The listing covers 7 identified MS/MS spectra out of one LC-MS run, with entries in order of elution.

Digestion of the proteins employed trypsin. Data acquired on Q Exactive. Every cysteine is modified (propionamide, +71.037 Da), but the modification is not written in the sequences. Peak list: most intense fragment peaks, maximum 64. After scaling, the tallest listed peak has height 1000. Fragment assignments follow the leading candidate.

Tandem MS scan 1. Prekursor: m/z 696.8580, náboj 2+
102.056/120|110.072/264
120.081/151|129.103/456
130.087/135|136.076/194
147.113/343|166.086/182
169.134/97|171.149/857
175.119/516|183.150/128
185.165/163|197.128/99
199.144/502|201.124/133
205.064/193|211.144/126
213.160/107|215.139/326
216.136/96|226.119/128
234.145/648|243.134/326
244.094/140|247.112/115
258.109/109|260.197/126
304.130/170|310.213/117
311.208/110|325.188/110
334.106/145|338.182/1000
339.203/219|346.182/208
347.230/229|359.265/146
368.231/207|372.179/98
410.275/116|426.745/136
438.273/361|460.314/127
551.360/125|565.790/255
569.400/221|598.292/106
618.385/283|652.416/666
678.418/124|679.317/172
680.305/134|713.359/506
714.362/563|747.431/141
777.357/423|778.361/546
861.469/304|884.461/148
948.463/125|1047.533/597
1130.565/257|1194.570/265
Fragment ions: 102.056 is E immonium, 129.103 is y1-H2O, 130.087 is y1-NH3, 147.113 is y1, 171.149 is a2, 199.144 is b2, 216.136 is y2-H2O, 234.145 is y2, 334.106 is internal M(+15.99)GE, 339.203 is b4-CH4SO, 346.182 is b3, 347.230 is y3, 460.314 is y4, 618.385 is y6, 747.431 is y7, 861.469 is y8, 1047.533 is y10, 1130.565 is y11-CH4SO, 1194.570 is y11
Suggested sequence: VVM(+15.99)GENEGTLISK [very strong, 99%]
Precursor error: +3.5 ppm

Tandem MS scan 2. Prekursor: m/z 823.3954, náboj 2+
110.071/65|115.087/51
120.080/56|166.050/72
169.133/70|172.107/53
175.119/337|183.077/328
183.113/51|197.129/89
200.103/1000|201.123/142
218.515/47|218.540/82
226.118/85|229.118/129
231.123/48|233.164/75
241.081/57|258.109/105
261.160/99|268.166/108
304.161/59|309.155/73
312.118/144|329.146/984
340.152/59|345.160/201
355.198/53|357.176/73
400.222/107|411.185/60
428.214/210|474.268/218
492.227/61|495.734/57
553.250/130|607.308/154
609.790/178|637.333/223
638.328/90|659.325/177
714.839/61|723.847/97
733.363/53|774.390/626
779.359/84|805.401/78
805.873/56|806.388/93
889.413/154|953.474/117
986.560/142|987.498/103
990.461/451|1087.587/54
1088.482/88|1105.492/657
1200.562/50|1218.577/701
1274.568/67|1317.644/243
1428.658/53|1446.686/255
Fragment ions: 110.071 is H immonium, 172.107 is a2, 175.119 is y1, 183.077 is b2-NH3, 200.103 is b2, 201.123 is internal EV-CO, 229.118 is internal EV, 258.109 is internal QE, 304.161 is y2, 312.118 is b3-NH3, 329.146 is b3, 357.176 is internal QEV, 400.222 is y3-NH3, 411.185 is b4-NH3, 428.214 is b4, 474.268 is y4, 495.734 is y8²⁺, 553.250 is y9²⁺, 609.790 is y10²⁺, 637.333 is y5, 659.325 is y11²⁺, 714.839 is y12-H2O²⁺, 723.847 is y12²⁺, 774.390 is y6, 779.359 is y13-NH3²⁺, 889.413 is y7, 990.461 is y8, 1105.492 is y9, 1200.562 is y10-H2O, 1218.577 is y10, 1317.644 is y11, 1446.686 is y12
Suggested sequence: AQEVLDTDHYGLER [very strong, 99%]
Precursor error: +1.1 ppm

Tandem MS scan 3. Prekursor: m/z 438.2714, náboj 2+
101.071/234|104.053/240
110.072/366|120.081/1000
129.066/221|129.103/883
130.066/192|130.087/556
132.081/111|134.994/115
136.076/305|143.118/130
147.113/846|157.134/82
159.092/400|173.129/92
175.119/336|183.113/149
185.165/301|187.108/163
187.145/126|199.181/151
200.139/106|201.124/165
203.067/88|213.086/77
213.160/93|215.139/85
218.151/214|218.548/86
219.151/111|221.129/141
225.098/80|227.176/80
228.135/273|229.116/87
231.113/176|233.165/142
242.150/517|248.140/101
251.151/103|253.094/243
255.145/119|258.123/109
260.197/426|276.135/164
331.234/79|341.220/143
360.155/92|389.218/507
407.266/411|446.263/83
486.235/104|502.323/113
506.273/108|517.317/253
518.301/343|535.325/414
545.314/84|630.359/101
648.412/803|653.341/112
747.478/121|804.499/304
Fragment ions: 101.071 is a2, 120.081 is F immonium, 129.066 is b2, 129.103 is y1-H2O, 130.087 is y1-NH3, 147.113 is y1, 185.165 is internal VI-CO, 200.139 is a3, 213.160 is internal VI, 228.135 is b3, 242.150 is internal IQ, 248.140 is internal QF-CO, 260.197 is y2, 276.135 is internal QF, 341.220 is b4, 389.218 is internal IQF, 407.266 is y3, 517.317 is y4-H2O, 518.301 is y4-NH3, 535.325 is y4, 648.412 is y5, 747.478 is y6, 804.499 is y7
Suggested sequence: AGVIQFIK [very strong, 99%]
Precursor error: +0.7 ppm

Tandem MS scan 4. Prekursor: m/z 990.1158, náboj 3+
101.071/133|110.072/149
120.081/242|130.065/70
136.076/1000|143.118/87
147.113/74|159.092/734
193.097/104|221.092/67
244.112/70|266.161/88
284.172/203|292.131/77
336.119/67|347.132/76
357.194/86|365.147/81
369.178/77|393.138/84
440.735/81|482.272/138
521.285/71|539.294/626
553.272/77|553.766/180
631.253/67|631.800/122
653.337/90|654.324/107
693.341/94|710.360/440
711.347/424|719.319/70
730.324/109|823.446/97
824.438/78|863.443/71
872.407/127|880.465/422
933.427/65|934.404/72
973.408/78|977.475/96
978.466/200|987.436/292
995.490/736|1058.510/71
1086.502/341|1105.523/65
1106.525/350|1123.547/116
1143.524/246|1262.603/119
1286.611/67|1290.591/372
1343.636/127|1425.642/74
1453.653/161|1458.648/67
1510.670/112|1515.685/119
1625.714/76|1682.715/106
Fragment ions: 101.071 is Q immonium, 110.072 is H immonium, 120.081 is F immonium, 136.076 is Y immonium, 143.118 is a2, 147.113 is y1, 159.092 is W immonium, 193.097 is internal YG-CO, 221.092 is internal YG, 266.161 is y2-H2O, 284.172 is y2, 292.131 is internal QY, 357.194 is b3, 440.735 is y9²⁺, 482.272 is y4, 521.285 is y5-H2O, 539.294 is y5, 553.272 is y11-NH3²⁺, 653.337 is y6, 710.360 is y7, 719.319 is b12-H2O²⁺, 823.446 is y8, 863.443 is y9-NH3, 872.407 is b7, 880.465 is y9, 977.475 is y10-NH3, 987.436 is b8
Suggested sequence: LGWSQYHDTGFYGNGYQNGIGNGPTHK [strong, 90%]
Precursor error: -2.3 ppm

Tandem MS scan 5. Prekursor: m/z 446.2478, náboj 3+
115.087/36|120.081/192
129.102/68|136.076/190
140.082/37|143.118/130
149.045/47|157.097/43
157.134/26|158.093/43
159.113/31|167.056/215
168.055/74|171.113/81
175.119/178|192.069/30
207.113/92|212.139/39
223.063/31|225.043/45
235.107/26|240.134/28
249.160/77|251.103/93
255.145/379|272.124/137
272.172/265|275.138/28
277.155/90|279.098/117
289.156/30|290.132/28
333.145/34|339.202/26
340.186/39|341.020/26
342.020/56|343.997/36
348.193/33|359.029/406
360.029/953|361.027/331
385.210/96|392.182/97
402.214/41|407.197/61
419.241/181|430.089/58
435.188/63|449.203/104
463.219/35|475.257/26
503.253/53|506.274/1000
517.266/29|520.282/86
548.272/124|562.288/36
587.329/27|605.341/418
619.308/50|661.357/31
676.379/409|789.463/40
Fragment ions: 120.081 is F immonium, 129.102 is internal GV-CO, 136.076 is Y immonium, 143.118 is a2, 157.097 is internal GV, 158.093 is y1-NH3, 171.113 is b2, 175.119 is y1, 207.113 is internal SF-CO, 235.107 is internal SF, 249.160 is internal YL-CO, 251.103 is internal DY-CO, 255.145 is y2-NH3, 272.124 is internal GVD, 272.172 is y2, 277.155 is internal YL, 279.098 is internal DY, 348.193 is internal YLA, 385.210 is b4, 392.182 is internal DYL, 402.214 is y3-NH3, 419.241 is y3, 435.188 is internal GVDY, 463.219 is internal DYLA, 506.274 is y4, 548.272 is b5, 587.329 is y5-H2O, 605.341 is y5, 661.357 is b6, 676.379 is y6, 789.463 is y7
Suggested sequence: IGVDYLAVSFPR [very strong, 99%]
Precursor error: +2.2 ppm

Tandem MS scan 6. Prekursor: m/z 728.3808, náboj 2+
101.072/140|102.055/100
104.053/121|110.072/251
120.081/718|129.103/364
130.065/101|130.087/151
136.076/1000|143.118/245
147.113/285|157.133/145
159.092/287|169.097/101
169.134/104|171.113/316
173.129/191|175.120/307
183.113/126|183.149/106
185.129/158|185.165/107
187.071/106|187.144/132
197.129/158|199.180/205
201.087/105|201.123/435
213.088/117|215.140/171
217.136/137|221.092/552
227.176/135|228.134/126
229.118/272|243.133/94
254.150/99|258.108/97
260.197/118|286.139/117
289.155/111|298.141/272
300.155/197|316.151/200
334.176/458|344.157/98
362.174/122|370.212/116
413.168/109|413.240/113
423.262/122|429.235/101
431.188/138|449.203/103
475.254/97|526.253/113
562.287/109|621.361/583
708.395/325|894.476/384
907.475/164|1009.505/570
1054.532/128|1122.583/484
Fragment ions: 129.103 is y1-H2O, 130.087 is y1-NH3, 136.076 is Y immonium, 147.113 is y1, 159.092 is W immonium, 221.092 is b2, 260.197 is y2, 286.139 is internal SPT, 334.176 is b3, 362.174 is internal PTY, 423.262 is y3, 449.203 is internal SPTY, 475.254 is internal PTYL, 562.287 is b5, 621.361 is y5, 708.395 is y6, 894.476 is y7, 1009.505 is y8, 1122.583 is y9
Suggested sequence: YGILDWSPTYLK [very strong, 99%]
Precursor error: +1.7 ppm

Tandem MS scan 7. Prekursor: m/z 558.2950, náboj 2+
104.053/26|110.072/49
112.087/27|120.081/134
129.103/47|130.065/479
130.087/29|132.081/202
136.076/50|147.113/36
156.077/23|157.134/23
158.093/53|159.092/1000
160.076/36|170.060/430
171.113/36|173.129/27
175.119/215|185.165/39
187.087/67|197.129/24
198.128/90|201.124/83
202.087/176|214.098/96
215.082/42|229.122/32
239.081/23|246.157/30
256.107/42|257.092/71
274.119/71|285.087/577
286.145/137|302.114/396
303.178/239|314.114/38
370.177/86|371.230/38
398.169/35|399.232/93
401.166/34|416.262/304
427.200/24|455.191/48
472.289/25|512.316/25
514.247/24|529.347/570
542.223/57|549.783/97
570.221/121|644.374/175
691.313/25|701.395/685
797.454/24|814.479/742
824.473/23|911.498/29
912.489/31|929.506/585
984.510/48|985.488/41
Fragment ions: 112.087 is R-NH3 immonium, 158.093 is y1-NH3, 159.092 is W immonium, 171.113 is internal LG, 175.119 is y1, 246.157 is y2, 274.119 is a2, 302.114 is b2, 303.178 is y3, 399.232 is y4-NH3, 401.166 is internal DLGD, 416.262 is y4, 512.316 is y5-NH3, 529.347 is y5, 549.783 is prec-NH3²⁺, 644.374 is y6, 701.395 is y7, 797.454 is y8-NH3, 814.479 is y8, 911.498 is y9-H2O, 929.506 is y9
Suggested sequence: WDLGDILGAR [very strong, 99%]
Precursor error: -1.5 ppm